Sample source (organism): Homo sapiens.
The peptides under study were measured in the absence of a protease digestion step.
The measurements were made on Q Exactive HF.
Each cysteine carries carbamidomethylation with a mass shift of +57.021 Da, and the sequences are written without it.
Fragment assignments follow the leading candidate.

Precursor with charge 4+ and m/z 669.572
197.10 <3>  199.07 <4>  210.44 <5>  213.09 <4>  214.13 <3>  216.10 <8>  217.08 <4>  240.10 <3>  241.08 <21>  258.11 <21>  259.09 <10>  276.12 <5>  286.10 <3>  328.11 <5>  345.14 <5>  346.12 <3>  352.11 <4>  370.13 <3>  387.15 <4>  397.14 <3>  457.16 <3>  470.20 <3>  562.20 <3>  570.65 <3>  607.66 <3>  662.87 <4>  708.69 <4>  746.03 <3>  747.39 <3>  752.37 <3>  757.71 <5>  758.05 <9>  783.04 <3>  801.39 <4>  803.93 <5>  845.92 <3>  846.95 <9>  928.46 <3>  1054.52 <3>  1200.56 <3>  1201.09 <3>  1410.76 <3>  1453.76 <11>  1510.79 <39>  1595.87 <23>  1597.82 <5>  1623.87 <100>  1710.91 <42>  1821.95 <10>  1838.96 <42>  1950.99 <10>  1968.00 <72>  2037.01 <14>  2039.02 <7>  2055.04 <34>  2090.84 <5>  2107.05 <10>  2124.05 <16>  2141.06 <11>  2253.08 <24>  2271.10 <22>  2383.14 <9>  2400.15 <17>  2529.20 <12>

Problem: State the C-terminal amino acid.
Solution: Glutamine (Q)

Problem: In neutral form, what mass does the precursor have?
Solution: 2674.259 Da, i.e. (m/z − 1.00728) × 4.

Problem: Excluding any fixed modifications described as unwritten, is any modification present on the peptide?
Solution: None.

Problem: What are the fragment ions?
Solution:
197.10: b2-17
199.07: int. ES-18
214.13: b2
216.10: int. SQ
217.08: int. ES
258.11: y2-18
259.09: y2-17
276.12: y2
328.11: int. SEE-18
345.14: int. SQE
346.12: int. SEE
387.15: y3-18
662.87: b11^2
747.39: b13-17^2
757.71: b20^3
758.05: b20^3 13C
803.93: b14-17^2
846.95: b15-18^2
1453.76: b12
1510.79: b13
1595.87: a14
1623.87: b14
1710.91: b15
1821.95: b16-17
1838.96: b16
1950.99: b17-17
1968.00: b17
2037.01: b18-18
2055.04: b18
2124.05: b19-18
2253.08: b20-18
2271.10: b20
2383.14: b21-17
2400.15: b21
2529.20: b22

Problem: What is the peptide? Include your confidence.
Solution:
- GRPKKLEKEEEEGISQESSEEEQ | high, 99%

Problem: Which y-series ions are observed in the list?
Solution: y2.

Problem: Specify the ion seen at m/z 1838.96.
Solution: m/z 1838.96 = b16; the first 16 residues (GRPKKLEKEEEEGISQ), charge 1+.

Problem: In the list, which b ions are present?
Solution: b2, b11, b12, b13, b14, b15, b16, b17, b18, b20, b21 and b22.

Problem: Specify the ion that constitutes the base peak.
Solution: The peak at m/z 1623.87 is b14: the first 14 residues (GRPKKLEKEEEEGI), charge 1+.